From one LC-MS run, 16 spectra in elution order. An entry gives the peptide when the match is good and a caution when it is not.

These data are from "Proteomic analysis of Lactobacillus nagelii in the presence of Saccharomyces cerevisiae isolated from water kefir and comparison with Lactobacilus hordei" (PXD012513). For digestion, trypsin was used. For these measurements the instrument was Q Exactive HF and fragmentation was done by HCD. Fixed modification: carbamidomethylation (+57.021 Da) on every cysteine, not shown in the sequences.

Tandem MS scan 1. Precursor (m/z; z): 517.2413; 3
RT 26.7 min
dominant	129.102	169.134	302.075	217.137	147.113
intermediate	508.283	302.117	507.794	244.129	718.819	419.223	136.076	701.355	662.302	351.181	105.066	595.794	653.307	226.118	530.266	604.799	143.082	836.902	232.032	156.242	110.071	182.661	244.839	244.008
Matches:
1) LMDKAEAEDQGTNK: fairly high, 90%
Mods: none | Precursor error: -4.5 ppm | Intensity explained: 44% | Organism: Liquorilactobacillus hordei | Observed mass: 1548.702 Da
Marked peaks:
129.10 y_1-H2O
147.11 y_1
217.14 a_2
244.13 y_2-NH3
419.22 y_4
530.27 y_5-NH3
595.79 y_11++
653.31 y_12++
662.30 y_6
718.82 y_13++

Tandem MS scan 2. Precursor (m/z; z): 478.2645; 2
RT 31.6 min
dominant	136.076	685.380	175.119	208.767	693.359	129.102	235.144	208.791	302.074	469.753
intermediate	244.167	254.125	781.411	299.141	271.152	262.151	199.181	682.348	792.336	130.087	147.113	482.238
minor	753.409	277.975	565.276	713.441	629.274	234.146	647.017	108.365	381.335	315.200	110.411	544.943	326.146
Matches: unidentified
Observed mass: 954.514 Da

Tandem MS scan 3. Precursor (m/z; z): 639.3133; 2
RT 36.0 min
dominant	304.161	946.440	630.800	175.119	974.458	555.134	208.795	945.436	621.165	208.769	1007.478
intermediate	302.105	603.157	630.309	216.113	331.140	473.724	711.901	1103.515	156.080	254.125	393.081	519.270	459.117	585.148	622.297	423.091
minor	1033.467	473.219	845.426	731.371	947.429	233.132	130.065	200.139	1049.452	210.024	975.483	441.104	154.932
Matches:
1) NRFEAQVEER: fairly high, 85%
Mods: none | Precursor error: -3.1 ppm | Intensity explained: 35% | Organism: Liquorilactobacillus hordei | Observed mass: 1276.612 Da
Marked peaks:
175.12 y_1
254.13 b_2-NH3
304.16 y_2
630.31 p-H2O++
630.80 p-NH3++
731.37 y_6
845.43 b_7
1007.48 y_8
1103.52 b_9

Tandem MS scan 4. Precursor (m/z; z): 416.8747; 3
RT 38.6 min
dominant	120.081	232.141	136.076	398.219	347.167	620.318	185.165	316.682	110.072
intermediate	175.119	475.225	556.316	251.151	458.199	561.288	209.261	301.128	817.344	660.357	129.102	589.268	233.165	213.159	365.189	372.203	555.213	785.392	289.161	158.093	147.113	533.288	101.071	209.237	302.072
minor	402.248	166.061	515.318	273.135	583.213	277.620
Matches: unidentified
Observed mass: 1247.602 Da

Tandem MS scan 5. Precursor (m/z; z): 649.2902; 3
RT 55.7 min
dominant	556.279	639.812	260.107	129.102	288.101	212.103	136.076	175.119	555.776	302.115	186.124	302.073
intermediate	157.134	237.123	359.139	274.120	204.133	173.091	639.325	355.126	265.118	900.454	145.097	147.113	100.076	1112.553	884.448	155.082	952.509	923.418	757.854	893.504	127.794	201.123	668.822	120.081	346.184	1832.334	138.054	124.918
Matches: no confident match
Observed mass: 1944.849 Da

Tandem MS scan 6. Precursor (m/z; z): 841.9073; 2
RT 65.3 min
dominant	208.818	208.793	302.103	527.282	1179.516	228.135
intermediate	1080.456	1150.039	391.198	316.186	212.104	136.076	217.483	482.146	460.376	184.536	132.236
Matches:
1) LNYLVNDEGTTNMAK: fairly high, 90%
Mods: none | Precursor error: +1.1 ppm | Intensity explained: 25% | Organism: Liquorilactobacillus hordei | Observed mass: 1681.800 Da
Marked peaks:
136.08 immonium Y
228.14 b_2
391.20 b_3
1080.46 y_10
1179.52 y_11

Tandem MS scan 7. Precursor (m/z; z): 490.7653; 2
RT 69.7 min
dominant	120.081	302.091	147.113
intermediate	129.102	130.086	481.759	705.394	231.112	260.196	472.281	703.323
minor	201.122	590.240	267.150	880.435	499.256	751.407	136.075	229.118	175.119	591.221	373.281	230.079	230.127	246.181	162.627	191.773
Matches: none found
Observed mass: 979.516 Da

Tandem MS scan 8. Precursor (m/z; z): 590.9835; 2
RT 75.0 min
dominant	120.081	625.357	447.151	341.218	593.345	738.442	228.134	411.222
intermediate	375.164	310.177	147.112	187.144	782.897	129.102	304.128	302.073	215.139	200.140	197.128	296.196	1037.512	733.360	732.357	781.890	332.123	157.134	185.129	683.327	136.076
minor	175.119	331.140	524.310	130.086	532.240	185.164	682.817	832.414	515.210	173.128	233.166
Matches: no reliable match
Observed mass: 1179.952 Da

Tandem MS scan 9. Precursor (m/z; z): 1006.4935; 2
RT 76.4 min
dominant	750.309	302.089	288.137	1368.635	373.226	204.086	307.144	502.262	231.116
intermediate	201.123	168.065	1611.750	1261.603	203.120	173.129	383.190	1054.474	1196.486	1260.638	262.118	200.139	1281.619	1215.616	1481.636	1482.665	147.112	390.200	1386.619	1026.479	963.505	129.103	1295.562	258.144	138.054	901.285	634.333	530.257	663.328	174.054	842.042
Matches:
1) MVGISGVSNLNNYSDSVQK: fairly high, 90%
Mods: none | Precursor error: +2.2 ppm | Intensity explained: 29% | Organism: Liquorilactobacillus hordei | Observed mass: 2010.972 Da
Marked peaks:
129.10 y_1-H2O
147.11 y_1
203.12 a_2
231.12 b_2
258.14 y_2-NH3
288.14 b_3
663.33 y_6
1054.47 y_9
1281.62 y_11
1368.64 y_12
1611.75 y_15

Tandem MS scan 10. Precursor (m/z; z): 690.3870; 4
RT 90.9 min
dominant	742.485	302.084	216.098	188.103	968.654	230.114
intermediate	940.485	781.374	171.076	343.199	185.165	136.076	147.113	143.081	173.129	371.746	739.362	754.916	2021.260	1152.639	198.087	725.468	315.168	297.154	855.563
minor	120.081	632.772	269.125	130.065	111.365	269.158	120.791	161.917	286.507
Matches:
1) NTVTNNGEFHPVPGNIVLIPLKGTVK: low, 60%
Observed mass: 2757.519 Da
Marked peaks:
120.08 immonium F
147.11 y_1
188.10 a_2
198.09 b_2-H2O
216.10 b_2
269.13 PGN internal
297.15 b_3-H2O
315.17 b_3
371.75 y_7++
742.49 y_7
855.56 y_8
968.65 y_9

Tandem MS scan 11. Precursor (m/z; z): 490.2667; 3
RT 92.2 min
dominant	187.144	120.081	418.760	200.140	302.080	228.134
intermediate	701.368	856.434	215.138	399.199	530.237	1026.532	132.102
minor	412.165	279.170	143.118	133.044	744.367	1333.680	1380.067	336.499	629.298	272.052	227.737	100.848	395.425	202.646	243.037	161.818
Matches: no peptide assigned
Observed mass: 1467.778 Da

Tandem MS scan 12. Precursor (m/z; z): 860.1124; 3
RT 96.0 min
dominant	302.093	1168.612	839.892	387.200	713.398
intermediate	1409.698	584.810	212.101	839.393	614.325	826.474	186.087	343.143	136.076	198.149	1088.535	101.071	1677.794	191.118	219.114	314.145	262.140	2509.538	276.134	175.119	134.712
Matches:
1) AFQGVVLAHTDGNVPNMIVNIPDR selected as M+1: medium, 80%
2) AFQGVVLAHTDGDVPNMIVNIPDR: very low, 10%
Different peptides fit this precursor.
Observed mass: 2577.315 Da (M+1 peak)
Marked peaks, assuming the first:
101.07 immonium Q
175.12 y_1
186.09 QG internal
191.12 a_2
212.10 PN internal
219.11 b_2
276.13 FQ internal
343.14 PNM internal
387.20 y_3
584.81 y_10++
614.33 y_5
713.40 y_6
826.47 y_7
1168.61 y_10
1409.70 b_14

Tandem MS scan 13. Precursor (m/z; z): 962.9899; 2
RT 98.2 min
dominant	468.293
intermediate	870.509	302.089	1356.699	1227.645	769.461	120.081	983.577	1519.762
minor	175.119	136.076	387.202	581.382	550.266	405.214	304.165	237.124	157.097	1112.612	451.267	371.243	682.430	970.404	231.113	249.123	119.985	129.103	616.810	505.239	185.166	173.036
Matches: unassigned
Observed mass: 1923.965 Da

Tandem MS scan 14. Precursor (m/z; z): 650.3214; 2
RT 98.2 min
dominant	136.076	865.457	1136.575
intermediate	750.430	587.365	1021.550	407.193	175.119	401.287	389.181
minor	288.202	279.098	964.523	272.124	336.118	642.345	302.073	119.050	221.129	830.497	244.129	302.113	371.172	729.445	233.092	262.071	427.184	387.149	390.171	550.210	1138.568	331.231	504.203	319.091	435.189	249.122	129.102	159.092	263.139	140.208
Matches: none found
Observed mass: 1298.628 Da

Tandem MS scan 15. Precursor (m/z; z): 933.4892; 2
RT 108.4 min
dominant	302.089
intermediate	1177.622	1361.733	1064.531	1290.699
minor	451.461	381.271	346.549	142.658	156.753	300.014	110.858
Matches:
1) YNNLAIIEEAYGINLR: fairly high, 90%
Mods: none | Precursor error: -2.4 ppm | Intensity explained: 25% | Organism: Liquorilactobacillus hordei | Observed mass: 1864.964 Da
Marked peaks:
1064.53 y_9
1177.62 y_10
1290.70 y_11
1361.73 y_12

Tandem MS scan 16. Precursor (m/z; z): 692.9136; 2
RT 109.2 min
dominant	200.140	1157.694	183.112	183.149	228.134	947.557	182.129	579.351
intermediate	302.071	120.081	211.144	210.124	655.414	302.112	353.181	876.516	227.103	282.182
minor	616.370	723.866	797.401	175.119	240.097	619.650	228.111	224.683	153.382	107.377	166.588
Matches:
1) QVPIAFILINEK: medium, 75%
Observed mass: 1383.813 Da
Marked peaks:
120.08 immonium F
183.15 PI-CO internal
200.14 a_2
210.12 b_2-H2O
211.14 PI internal
228.13 b_2
282.18 PIA internal
579.35 y_10++
616.37 y_5
655.41 PIAFIL internal
876.52 y_7
947.56 y_8
1157.69 y_10